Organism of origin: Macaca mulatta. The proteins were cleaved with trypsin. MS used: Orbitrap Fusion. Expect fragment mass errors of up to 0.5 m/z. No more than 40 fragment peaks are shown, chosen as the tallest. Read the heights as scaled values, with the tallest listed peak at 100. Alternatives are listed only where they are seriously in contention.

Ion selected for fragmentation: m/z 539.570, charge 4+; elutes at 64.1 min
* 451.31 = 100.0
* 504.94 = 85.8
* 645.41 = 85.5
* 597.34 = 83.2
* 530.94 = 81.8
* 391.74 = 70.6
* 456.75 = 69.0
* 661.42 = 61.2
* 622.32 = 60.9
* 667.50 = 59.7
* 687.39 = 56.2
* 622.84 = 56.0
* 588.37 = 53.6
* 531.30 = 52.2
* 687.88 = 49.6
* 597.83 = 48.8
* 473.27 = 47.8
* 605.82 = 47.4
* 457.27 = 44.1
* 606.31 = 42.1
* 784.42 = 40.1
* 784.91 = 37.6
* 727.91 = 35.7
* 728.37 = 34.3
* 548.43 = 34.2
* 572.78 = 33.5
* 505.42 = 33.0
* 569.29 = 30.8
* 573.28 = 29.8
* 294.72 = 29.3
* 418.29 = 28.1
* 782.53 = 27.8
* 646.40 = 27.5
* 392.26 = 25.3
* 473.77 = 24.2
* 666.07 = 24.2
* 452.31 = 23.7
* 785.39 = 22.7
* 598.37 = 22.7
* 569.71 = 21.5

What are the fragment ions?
{"294.72": "y2++", "391.74": "b4++", "418.29": "b1+", "451.31": "y1+", "452.31": "y1+ isotope", "473.27": "b5++", "531.30": "b2+", "572.78": "b7++", "588.37": "y2+", "605.82": "y8++", "622.32": "b8++", "645.41": "b3+", "646.40": "b3+ isotope", "687.39": "y9++", "727.91": "b10++", "782.53": "b4+", "784.42": "b11++"}

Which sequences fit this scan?
  [+304.2071]-LLNHYQAVPNLHK[+304.2071]: 99%

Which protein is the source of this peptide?
Exostosin-like 2 (EXTL2, A0A5F8AMM9), residues 101 to 113; number of other genes with the same peptide: 1.

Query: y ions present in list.
y1, y2, y8 and y9.

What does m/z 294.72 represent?
It is y2++ at m/z 294.72: the last 2 residues (HK), charge 2+.

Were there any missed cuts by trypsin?
Count: 0.